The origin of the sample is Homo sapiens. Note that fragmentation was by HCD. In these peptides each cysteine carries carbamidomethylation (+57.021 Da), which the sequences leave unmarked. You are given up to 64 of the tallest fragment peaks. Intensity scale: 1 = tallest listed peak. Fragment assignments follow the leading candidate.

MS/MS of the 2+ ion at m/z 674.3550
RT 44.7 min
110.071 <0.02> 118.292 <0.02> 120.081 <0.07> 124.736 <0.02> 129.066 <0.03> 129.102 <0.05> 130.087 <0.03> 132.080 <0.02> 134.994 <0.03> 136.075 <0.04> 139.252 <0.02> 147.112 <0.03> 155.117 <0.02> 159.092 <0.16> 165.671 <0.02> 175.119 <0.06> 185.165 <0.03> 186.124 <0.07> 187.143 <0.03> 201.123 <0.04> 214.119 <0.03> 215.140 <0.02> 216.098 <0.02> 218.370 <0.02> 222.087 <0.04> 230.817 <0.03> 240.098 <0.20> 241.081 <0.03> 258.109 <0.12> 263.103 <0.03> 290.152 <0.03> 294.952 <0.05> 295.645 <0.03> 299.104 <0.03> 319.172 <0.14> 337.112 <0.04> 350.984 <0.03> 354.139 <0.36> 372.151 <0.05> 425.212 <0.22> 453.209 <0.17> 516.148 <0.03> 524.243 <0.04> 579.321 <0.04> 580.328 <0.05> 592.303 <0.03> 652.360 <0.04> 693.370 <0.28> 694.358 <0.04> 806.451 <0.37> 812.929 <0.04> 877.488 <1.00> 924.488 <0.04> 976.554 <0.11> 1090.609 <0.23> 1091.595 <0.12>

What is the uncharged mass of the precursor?
1346.695 Da, calculated as (m/z − 1.00728) × 2.

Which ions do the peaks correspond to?
175.119 y1; 319.172 y3; 579.321 y5; 693.370 y6; 806.451 y7; 877.488 y8; 976.554 y9; 1090.609 y10; 258.109 b2; 372.151 b3; 240.098 b2-H2O; 241.081 b2-NH3; 354.139 b3-H2O; 453.209 b4-H2O; 524.243 b5-H2O; 186.124 int NV-CO; 214.119 int NV; 120.081 F immonium

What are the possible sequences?
EQNVALNFIGSR
Certainty: 0.99